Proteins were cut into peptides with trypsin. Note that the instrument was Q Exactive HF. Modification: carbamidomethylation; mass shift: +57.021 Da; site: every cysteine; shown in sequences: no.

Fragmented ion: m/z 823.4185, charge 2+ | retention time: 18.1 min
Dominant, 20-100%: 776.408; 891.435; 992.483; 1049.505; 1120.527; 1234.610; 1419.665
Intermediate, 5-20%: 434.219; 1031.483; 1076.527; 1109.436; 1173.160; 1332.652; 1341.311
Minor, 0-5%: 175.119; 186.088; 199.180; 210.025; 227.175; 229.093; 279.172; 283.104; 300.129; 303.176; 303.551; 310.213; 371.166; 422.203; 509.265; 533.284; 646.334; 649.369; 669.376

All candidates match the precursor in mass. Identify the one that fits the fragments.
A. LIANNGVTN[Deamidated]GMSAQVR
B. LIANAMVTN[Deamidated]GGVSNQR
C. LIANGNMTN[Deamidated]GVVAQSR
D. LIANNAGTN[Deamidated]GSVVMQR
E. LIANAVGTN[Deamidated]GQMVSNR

LIANNAGTN[Deamidated]GSVVMQR, option D.

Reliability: firm
Peak annotations: 175.119: y1 | 303.176: y2 | 434.219: y3 | 533.284: y4 | 776.408: y7 | 891.435: y8 | 992.483: y9 | 1049.505: y10 | 1419.665: y14 | 227.175: b2 | 199.180: a2 | 186.088: internal-AN | 229.093: internal-NN | 300.129: internal-ANN | 371.166: internal-ANNA